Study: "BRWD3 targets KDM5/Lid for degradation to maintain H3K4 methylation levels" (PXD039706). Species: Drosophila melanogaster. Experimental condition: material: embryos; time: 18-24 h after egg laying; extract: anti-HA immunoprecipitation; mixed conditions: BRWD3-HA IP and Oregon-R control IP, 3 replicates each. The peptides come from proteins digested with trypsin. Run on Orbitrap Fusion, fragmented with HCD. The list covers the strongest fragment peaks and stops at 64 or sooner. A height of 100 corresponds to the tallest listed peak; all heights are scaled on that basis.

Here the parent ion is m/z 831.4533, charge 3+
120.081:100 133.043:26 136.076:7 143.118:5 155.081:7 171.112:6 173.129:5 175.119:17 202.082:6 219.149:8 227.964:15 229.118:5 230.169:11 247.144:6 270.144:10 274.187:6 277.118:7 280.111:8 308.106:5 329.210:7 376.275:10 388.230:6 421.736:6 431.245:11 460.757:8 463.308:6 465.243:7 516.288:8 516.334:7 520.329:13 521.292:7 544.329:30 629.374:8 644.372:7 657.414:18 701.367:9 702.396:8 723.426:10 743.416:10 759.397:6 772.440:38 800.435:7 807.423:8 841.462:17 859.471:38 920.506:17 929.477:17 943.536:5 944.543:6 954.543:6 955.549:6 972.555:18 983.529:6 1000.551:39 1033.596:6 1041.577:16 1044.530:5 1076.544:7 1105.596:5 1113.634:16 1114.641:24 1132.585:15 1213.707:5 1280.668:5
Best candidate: [TMT6plex]-SNILDSIC[Carbamidomethyl]FVLGISNLQNVR at M+1 - 0.90
Molecular formula: C106[13C]4H184N29[15N]O33S
Theoretical neutral mass: 2490.3467 Da
Explained intensity: 68%
Bonds covered: 16 of 19
Peak identities:
- 120.08: imm. F
- 1000.55: y9
- 772.44: b5
- 859.47: b6
- 544.33: b3
- 133.04: imm. C(cam)
- 1114.64: y10 13C
- 657.41: b4
- 972.56: b7
- 841.46: b6-H2O
- 175.12: y1
- 1113.63: y10
- 1132.59: b8
- 431.25: b2
- 230.17: tag ion
- 743.42: y6
- 516.29: y4
- 280.11: internal C[Carbamidomethyl]F-CO
- 219.15: internal FV-CO
- 629.37: y5
- 516.33: a3
- 944.54: y8 13C
- 388.23: y3
- 247.14: internal FV
- 955.55: b7-H2O 13C
- 983.53: y9-NH3
- 202.08: internal SN
- 274.19: y2
- 954.54: b7-H2O
- 171.11: internal LG
- 943.54: y8
- 143.12: internal LG-CO
- 308.11: internal C[Carbamidomethyl]F
- 229.12: internal LD